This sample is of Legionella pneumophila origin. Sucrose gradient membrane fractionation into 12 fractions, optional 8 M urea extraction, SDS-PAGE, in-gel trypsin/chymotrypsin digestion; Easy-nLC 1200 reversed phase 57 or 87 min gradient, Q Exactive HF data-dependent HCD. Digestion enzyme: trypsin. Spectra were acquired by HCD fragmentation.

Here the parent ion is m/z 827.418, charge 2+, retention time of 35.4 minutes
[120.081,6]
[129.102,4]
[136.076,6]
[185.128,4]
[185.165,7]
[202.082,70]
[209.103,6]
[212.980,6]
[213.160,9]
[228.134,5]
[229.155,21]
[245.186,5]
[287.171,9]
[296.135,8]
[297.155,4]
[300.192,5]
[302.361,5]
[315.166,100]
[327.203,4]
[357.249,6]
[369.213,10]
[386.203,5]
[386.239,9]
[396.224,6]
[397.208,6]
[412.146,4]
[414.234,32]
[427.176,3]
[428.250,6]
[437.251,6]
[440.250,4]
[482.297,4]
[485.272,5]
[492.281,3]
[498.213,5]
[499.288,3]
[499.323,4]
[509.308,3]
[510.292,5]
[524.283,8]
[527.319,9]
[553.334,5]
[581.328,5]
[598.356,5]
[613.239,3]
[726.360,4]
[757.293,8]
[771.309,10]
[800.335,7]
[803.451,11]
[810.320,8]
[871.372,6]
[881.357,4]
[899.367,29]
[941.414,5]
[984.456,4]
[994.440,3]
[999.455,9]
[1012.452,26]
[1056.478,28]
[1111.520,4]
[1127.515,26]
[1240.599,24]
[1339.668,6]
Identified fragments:
229.155,y2
300.192,y3
437.251,y4
524.283,y5
726.360,y7
999.455,y10
1056.478,y11
1127.515,y12
1240.599,y13
1339.668,y14
202.082,b2
315.166,b3
414.234,b4
527.319,b5
598.356,b6
297.155,b3-H2O
396.224,b4-H2O
397.208,b4-NH3
509.308,b5-H2O
510.292,b5-NH3
581.328,b6-NH3
287.171,a3
386.239,a4
499.323,a5
185.128,int. LA
185.165,int. LV-CO
209.103,int. HA
213.160,int. LV
228.134,int. NL
296.135,int. SHA
327.203,int. NLV
427.176,int. AMSH
Assignment: SNLVLAGGTDAMSHAPL
ID confidence: 0.99
Molecular formula: C70H116N20O24S | Monoisotopic mass: 1652.8192 Da | Bonds covered: 11 of 16 | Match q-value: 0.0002 | Termini: one end was not made by the enzyme | Order not fixed by the main ion series: S1-N2, G8-D10, A11-M12, P16-L17